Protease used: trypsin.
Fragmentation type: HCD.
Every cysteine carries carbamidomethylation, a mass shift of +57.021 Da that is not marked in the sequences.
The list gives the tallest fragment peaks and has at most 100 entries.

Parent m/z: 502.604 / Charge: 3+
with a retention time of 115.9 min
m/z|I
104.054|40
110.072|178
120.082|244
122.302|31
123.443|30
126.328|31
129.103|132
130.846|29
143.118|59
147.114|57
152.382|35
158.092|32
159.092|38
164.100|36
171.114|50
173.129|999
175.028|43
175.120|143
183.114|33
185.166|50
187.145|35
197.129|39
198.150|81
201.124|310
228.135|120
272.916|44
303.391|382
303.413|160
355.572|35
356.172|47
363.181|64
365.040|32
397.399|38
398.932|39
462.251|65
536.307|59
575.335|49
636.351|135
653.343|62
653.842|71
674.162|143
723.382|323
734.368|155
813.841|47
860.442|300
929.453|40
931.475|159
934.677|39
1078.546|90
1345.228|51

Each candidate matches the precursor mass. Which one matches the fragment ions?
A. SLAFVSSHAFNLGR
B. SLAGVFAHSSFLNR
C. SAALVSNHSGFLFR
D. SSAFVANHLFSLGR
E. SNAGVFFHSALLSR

B.

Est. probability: 0.99
Annotated peaks:
imm H: 110.072
imm F: 120.082
y1-NH3: 158.092
a2: 173.129
y1: 175.120
b2-H2O: 183.114
b2: 201.124
int. LN: 228.135
int. FAH: 356.172
y5: 636.351
y12^2+: 653.343
y12^2+ M+1: 653.842
y6: 723.382
y7: 860.442
y8: 931.475
y9: 1078.546